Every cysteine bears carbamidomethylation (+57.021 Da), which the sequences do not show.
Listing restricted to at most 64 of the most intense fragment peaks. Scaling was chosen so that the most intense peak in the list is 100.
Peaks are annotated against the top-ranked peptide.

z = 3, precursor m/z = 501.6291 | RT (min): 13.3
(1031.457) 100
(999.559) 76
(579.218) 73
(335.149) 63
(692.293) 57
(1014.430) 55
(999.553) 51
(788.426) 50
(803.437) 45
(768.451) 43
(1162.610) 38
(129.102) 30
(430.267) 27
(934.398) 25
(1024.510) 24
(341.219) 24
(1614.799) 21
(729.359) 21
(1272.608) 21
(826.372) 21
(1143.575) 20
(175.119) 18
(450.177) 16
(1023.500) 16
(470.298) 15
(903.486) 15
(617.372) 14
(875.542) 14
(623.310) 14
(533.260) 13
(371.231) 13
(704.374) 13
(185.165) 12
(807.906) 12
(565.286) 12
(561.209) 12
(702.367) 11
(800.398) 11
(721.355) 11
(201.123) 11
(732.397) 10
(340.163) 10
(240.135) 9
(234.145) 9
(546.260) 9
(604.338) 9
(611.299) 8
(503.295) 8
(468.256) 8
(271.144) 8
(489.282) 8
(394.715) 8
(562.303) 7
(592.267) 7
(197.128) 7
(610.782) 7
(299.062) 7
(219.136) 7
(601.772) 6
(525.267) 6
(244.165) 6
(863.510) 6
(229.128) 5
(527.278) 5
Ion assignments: y1 175.119, y4 489.282, y5 617.372, y6 732.397, y7 803.437, y9 999.559, y10 1162.610, a2 185.165
Interpretation: VIKYPVADKNSLR [0.99]
Mods: none | Molecular formula: C68H115N19O19 | Share of listed intensity explained: 17% | Bond coverage: 7 of 12 | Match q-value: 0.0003

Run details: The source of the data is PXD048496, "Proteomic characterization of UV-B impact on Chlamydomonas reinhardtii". Sample: Chlamydomonas reinhardtii. Recorded for this sample: material: cells, membrane-enriched pellet; treatment: control (UV-B blocked); time: 16 h; medium: High Salt Medium. Proteins were proteolysed with trypsin. Mass spectrometer used: Q Exactive HF.